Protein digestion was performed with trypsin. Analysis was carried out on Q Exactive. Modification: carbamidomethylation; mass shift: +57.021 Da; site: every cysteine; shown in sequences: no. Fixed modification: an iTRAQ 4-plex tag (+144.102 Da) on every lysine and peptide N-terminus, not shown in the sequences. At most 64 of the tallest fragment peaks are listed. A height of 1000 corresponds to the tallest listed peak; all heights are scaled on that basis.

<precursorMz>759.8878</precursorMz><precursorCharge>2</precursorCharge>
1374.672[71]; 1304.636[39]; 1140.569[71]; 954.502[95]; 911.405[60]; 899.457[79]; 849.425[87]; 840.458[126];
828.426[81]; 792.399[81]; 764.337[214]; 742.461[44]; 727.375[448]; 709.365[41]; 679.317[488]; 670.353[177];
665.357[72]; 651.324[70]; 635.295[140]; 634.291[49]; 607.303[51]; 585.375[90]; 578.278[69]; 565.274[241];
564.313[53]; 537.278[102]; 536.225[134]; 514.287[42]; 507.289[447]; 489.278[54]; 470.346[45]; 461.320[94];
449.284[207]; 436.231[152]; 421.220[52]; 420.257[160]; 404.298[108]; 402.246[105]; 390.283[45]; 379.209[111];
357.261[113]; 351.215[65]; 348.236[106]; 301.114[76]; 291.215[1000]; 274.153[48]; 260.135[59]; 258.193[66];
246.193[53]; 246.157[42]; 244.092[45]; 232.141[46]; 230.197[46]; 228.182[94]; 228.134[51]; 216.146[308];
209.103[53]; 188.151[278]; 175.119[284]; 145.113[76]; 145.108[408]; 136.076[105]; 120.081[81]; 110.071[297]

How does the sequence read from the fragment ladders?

The 2+ precursor ion, m/z 759.8878, has neutral mass 1517.761 Da.

The y ions, taken from the C-terminus, build up from water plus a proton (19.018):
y1 291.215: +272.197 = K(+144.10)
y2 420.257: +129.042 = E
y3 507.289: +87.032 = S
y4 670.353: +163.064 = Y
y5 727.375: +57.022 = G
y6 840.458: +113.083 = L/I
y7 954.502: +114.044 = N
y? 1140.569: +186.067 = possibly W, or A + D, or E + G (order not shown)
Taking the last y ion from MH+ leaves 378.20 = possibly A + Y, or F + S, or H + P, after taking off the terminal +144.10 (order not shown)

b fragments, read from the N-terminus, starting with one proton (1.007):
b1 216.146: +215.139 = A with the terminal +144.10
b2 379.209: +163.063 = Y
b3 436.231: +57.022 = G
b4 565.274: +129.043 = E
b5 679.317: +114.043 = N
b6 792.399: +113.082 = L/I
b7 849.425: +57.026 = G

The matching sequence is AYGENIGYSEK, which has a calculated mass of 1517.761 Da. The ladders do not distinguish L from I.

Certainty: almost certain, 99%
Matched peaks: 136.076 (imm. Y); 145.108 (tag ion); 188.151 (a(1)); 216.146 (b(1)); 228.134 (internal-NI); 244.092 (internal-EN); 291.215 (y(1)); 301.114 (internal-GEN); 351.215 (a(2)); 379.209 (b(2)); 402.246 (y(2)-H2O); 420.257 (y(2)); 436.231 (b(3)); 489.278 (y(3)-H2O); 507.289 (y(3)); 537.278 (a(4)); 565.274 (b(4)); 651.324 (a(5)); 670.353 (y(4)); 679.317 (b(5)); 709.365 (y(5)-H2O); 727.375 (y(5)); 792.399 (b(6)); 840.458 (y(6)); 849.425 (b(7)); 954.502 (y(7)); 1140.569 (y(9))